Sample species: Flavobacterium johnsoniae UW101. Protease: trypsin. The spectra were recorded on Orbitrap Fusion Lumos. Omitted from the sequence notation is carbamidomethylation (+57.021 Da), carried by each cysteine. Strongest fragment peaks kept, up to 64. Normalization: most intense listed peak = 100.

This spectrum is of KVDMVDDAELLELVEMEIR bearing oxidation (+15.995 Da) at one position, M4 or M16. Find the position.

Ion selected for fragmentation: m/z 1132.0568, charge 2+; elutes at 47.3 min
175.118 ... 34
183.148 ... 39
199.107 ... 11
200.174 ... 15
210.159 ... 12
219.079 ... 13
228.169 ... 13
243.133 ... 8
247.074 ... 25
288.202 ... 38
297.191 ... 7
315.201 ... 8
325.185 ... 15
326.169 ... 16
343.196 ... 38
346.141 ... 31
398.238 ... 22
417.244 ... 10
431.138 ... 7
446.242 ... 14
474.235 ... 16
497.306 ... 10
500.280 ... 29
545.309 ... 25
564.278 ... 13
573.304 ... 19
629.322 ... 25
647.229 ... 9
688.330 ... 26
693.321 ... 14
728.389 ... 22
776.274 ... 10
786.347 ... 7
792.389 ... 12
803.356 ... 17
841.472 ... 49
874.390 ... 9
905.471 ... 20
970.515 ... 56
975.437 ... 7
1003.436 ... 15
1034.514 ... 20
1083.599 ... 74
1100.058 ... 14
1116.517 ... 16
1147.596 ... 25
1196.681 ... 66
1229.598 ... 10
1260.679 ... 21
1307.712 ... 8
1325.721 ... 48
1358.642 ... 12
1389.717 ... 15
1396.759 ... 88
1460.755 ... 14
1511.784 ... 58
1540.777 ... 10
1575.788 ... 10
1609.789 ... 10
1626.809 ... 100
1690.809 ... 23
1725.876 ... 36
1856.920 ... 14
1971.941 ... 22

Supporting ion data: b6 at 688.330, y9 at 1147.596 and y14 at 1690.809. Fit: M16, not M4. M16 is the site: KVDMVDDAELLELVEM[Oxidation]EIR.

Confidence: 99%
Annotated peaks: 175.118 is y1, 200.174 is a2, 210.159 is b2-H2O, 228.169 is b2, 288.202 is y2, 315.201 is a3, 325.185 is b3-H2O, 326.169 is b3-NH3, 343.196 is b3, 346.141 is internal VDM, 417.244 is y3, 431.138 is internal DDAE, 446.242 is a4, 474.235 is b4, 500.280 is y4-CH4SO, 545.309 is a5, 564.278 is y4, 573.304 is b5, 629.322 is y5-CH4SO, 688.330 is b6, 693.321 is y5, 728.389 is y6-CH4SO, 792.389 is y6, 803.356 is b7, 841.472 is y7-CH4SO, 874.390 is b8, 905.471 is y7, 970.515 is y8-CH4SO, 975.437 is a9, 1003.436 is b9, 1034.514 is y8, 1083.599 is y9-CH4SO, 1100.058 is parent-CH4SO++, 1116.517 is b10, 1147.596 is y9, 1196.681 is y10-CH4SO, 1229.598 is b11, 1260.679 is y10, 1325.721 is y11-CH4SO, 1358.642 is b12, 1389.717 is y11, 1396.759 is y12-CH4SO, 1460.755 is y12, 1511.784 is y13-CH4SO, 1575.788 is y13, 1626.809 is y14-CH4SO, 1690.809 is y14, 1725.876 is y15-CH4SO, 1856.920 is y16-CH4SO, 1971.941 is y17-CH4SO